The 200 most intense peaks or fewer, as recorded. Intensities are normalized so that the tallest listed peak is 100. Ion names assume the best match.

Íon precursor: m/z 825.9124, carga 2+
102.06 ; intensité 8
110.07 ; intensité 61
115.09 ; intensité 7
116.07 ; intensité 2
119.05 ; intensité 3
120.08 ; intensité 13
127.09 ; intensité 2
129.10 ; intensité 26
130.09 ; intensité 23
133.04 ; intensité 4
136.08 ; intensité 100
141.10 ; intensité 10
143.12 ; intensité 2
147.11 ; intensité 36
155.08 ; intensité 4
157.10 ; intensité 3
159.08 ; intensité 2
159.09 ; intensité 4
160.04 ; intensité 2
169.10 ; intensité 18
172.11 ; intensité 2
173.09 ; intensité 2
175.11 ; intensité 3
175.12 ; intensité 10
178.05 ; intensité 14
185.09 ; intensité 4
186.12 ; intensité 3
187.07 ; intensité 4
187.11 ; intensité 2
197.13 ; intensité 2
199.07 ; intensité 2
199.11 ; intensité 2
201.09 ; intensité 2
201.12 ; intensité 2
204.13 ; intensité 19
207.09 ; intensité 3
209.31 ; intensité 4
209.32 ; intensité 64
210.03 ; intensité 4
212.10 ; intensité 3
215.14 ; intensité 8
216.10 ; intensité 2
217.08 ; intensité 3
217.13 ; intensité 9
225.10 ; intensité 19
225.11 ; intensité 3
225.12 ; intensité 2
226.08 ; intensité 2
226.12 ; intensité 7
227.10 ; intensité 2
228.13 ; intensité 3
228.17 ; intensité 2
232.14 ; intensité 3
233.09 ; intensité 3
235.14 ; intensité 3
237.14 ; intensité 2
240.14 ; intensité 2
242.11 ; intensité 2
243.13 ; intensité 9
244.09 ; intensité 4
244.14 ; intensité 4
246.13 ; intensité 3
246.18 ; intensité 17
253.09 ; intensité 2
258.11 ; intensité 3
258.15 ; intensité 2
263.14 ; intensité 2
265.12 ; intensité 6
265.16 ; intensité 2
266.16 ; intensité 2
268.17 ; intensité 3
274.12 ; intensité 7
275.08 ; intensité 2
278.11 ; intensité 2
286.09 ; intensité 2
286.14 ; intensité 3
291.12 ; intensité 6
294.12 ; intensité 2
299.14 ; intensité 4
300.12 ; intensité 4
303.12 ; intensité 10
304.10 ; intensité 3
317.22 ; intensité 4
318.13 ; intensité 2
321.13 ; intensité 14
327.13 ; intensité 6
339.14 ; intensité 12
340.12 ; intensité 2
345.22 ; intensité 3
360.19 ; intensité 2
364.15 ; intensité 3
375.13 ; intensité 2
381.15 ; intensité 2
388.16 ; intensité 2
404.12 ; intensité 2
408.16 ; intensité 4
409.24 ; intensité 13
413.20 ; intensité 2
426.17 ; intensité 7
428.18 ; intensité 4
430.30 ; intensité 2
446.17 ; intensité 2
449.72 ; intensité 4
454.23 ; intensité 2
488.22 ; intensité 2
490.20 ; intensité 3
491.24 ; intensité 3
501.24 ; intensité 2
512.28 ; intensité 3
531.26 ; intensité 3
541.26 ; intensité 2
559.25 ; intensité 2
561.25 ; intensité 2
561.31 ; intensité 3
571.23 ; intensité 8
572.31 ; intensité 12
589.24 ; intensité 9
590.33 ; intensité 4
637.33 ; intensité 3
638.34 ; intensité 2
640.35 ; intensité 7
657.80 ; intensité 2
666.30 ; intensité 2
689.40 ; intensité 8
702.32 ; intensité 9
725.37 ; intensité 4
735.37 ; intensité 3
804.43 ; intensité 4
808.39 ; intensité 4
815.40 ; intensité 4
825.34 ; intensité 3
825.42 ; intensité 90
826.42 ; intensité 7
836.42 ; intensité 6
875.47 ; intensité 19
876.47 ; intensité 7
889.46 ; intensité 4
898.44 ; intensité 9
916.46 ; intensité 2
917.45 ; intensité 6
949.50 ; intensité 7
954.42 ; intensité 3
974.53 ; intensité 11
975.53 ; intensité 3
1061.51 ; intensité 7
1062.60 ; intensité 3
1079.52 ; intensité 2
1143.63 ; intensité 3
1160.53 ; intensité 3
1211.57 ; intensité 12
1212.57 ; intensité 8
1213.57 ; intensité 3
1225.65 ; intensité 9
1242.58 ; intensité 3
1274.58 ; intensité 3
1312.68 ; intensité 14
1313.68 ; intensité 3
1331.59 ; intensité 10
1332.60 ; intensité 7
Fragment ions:
| m/z | ion |
|---|---|
| 147.11 | y1 +K |
| 246.18 | y2 +V |
| 409.24 | y3 +Y |
| 572.31 | y4 +Y |
| 735.37 | y5 +Y |
| 836.42 | y6 +T |
| 949.50 | y7 +I |
| 1062.60 | y8 +I |
| 1225.65 | y9 +Y |
| 1312.68 | y10 +S |
| 725.37 | y11^2+ +H |
| 339.14 | b3 +NSH |
| 426.17 | b4 +S |
| 589.24 | b5 +Y |
| 702.32 | b6 +I |
| 815.40 | b7 +I |
| 916.46 | b8 +T |
| 1079.52 | b9 +Y |
| 1242.58 | b10 +Y |
| 129.10 | y1-H2O |
| 130.09 | y1-NH3 |
| 228.17 | y2-H2O |
| 321.13 | b3-H2O |
| 408.16 | b4-H2O |
| 571.23 | b5-H2O |
| 898.44 | b8-H2O |
| 449.72 | b8-H2O^2+ |
| 1061.51 | b9-H2O |
| 531.26 | b9-H2O^2+ |
| 197.13 | IT-H2O internal |
| 207.09 | SH-H2O internal |
| 215.14 | IT internal |
| 225.10 | SH internal |
| 235.14 | YV-CO internal |
| 263.14 | YV internal |
| 265.12 | TY internal |
| 299.14 | YY-CO internal |
| 327.13 | YY internal |
| 388.16 | HSY internal |
| 428.18 | TYY internal |
| 490.20 | YYY internal |
| 501.24 | HSYI internal |
| 541.26 | ITYY internal |
| 110.07 | imm. H |
| 136.08 | imm. Y |
| 1313.68 | y10 iso1 |
Best match: NSHSYIITYYYVK [0.99]
Formula: C79H111N17O22 | Theoretical neutral mass: 1649.8090 Da | Precursor error: +0.8 ppm | Matched intensity: 44% | Bonds covered: 11 of 12 | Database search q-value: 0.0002

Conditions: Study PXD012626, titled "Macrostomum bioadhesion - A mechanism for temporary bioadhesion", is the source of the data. Biological source: Macrostomum lignano. The sample: strain: DV1; material: tail tissue; extract: deglycosylated. Proteins were cut into peptides with trypsin. Peptides were fragmented with HCD and the spectra were recorded on Q Exactive.